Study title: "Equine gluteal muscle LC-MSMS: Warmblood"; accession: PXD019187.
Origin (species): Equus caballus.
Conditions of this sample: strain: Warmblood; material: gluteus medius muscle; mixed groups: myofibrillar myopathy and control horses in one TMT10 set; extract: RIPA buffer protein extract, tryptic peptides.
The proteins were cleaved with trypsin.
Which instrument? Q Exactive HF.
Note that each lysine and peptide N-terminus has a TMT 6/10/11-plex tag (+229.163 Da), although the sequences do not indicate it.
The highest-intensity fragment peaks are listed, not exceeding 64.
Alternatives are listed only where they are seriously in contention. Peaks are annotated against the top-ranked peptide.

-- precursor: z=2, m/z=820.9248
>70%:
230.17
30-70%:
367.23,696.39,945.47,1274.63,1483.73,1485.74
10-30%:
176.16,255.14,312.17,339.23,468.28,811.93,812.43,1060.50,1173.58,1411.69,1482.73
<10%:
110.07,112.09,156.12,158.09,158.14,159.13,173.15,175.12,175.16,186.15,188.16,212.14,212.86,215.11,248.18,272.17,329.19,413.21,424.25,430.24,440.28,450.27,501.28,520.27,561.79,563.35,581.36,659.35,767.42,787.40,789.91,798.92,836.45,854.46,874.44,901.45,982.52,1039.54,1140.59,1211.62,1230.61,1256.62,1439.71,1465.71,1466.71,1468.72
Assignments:
m/z 175.12: y1+ +R
m/z 272.17: y2+ +P
m/z 329.19: y3+ +G
m/z 430.24: y4+ +T
m/z 501.28: y5+ +A
m/z 659.35: y7+ +GT
m/z 787.40: y8+ +Q
m/z 874.44: y9+ +S
m/z 945.47: y10+ +A
m/z 1060.50: y11+ +D
m/z 1173.58: y12+ +L
m/z 1274.63: y13+ +T
m/z 367.23: b1+ +H
m/z 468.28: b2+ +T
m/z 581.36: b3+ +L
m/z 696.39: b4+ +D
m/z 767.42: b5+ +A
m/z 854.46: b6+ +S
m/z 982.52: b7+ +Q
m/z 1039.54: b8+ +G
m/z 520.27: b8++
m/z 1140.59: b9+ +T
m/z 1211.62: b10+ +A
m/z 158.09: y1-NH3+
m/z 255.14: y2-NH3+
m/z 312.17: y3-NH3+
m/z 413.21: y4-NH3+
m/z 1256.62: y13-H2O+
m/z 450.27: b2-H2O+
m/z 563.35: b3-H2O+
m/z 836.45: b6-H2O+
m/z 561.79: b9-H2O++
m/z 339.23: a1+
m/z 440.28: a2+
m/z 811.93: precursor-H2O++
m/z 110.07: imm. H
m/z 112.09: imm. R-NH3
m/z 230.17: tag ion
m/z 812.43: precursor-H2O++ 13C
Suggested sequence: HTLDASQGTATGPR - 0.99
Monoisotopic mass: 1639.8481 Da | Mass error: -7.9 ppm | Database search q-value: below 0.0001